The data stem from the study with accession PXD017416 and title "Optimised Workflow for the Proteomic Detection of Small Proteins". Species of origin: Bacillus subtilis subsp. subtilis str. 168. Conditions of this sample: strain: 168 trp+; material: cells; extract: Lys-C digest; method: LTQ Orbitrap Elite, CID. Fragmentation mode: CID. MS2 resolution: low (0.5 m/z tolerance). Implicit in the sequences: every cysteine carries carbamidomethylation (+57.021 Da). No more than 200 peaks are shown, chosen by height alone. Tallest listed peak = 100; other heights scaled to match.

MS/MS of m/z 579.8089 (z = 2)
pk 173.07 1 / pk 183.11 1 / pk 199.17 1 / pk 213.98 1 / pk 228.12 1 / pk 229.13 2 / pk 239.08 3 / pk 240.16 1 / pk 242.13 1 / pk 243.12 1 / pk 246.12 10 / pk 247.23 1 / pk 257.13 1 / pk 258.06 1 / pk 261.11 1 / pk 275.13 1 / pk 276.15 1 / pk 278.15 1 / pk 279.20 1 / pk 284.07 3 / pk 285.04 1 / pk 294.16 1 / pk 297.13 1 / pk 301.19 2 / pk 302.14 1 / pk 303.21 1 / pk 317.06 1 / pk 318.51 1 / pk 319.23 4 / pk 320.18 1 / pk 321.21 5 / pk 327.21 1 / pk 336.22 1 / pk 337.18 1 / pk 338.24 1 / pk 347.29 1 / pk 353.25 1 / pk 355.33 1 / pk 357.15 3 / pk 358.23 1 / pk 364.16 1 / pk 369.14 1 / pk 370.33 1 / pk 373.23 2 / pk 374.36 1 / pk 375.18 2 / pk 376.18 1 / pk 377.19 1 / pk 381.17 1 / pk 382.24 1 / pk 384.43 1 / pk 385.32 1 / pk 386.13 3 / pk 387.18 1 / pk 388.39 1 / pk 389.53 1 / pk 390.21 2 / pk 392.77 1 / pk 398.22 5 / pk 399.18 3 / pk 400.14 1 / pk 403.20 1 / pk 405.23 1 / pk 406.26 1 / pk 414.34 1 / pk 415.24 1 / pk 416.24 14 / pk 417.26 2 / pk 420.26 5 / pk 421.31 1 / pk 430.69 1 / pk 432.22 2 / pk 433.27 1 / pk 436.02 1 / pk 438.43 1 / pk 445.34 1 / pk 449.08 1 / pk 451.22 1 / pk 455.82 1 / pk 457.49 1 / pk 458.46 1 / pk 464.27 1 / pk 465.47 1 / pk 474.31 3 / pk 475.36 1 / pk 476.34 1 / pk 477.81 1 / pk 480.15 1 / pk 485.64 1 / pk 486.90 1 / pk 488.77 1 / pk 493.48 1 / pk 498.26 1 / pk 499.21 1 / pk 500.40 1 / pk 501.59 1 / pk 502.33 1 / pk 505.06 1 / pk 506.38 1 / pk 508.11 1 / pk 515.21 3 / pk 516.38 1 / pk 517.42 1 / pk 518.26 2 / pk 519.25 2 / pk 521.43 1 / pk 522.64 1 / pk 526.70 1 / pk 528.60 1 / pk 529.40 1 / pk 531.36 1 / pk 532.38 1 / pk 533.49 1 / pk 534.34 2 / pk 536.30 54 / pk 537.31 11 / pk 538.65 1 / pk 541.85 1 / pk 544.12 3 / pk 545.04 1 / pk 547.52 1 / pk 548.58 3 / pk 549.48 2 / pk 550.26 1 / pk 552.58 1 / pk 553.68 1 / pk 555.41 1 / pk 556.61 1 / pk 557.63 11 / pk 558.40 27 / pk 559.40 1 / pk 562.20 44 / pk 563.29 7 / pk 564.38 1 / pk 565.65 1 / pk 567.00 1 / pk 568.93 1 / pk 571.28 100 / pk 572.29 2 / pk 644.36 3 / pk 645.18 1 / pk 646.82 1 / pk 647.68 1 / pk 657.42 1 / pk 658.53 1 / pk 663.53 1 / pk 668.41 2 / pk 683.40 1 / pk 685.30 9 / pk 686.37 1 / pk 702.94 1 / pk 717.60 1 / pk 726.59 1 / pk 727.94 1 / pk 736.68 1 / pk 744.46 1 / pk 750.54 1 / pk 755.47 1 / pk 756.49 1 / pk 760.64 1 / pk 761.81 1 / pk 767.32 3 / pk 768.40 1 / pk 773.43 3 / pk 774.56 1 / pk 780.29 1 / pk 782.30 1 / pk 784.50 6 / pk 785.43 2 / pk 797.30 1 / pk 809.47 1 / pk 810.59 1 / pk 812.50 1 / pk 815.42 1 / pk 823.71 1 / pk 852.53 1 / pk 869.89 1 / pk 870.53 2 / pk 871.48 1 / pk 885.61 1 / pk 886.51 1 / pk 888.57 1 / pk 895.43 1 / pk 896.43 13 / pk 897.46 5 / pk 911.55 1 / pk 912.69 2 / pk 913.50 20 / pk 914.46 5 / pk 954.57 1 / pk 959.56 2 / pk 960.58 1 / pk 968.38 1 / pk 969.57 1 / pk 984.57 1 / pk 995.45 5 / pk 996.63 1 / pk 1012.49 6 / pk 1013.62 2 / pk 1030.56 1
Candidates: {"(carb)-RADEGIVEVK": "highly likely"}
Formula: C48H83N15O18
Calculated mass: 1157.6041 Da
Error: -0.7 ppm
Explained intensity: 39%
Bonds covered: 6 of 9
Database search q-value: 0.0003
From protein: Proline--tRNA ligase (proS, O31755)
Organism: Bacillus subtilis
Precursor neutral mass: 1157.603 Da
Stretches of unproven order: R1-D3, G5-I6
Labelled peaks: precursor-H2O++ at 571.28; b8 at 913.50; b8-NH3 at 896.43; y2 at 246.12; b6 at 685.30; b9 at 1012.49; b7 at 784.50; b8-NH3 isotope at 897.46; b9-NH3 at 995.45; b8 isotope at 914.46; y7 at 773.43; b4 at 515.21; y3-H2O at 357.15; b7-NH3 at 767.32; y6 at 644.36; b3 at 386.13; y4 at 474.31; b9 isotope at 1013.62; b6-NH3 at 668.41; b7 isotope at 785.43; y7 isotope at 774.56; b6 isotope at 686.37; b9-NH3 isotope at 996.63; b7-NH3 isotope at 768.40; y3-H2O isotope at 358.23; y4 isotope at 475.36; y6 isotope at 645.18; b3 isotope at 387.18; b4 isotope at 516.38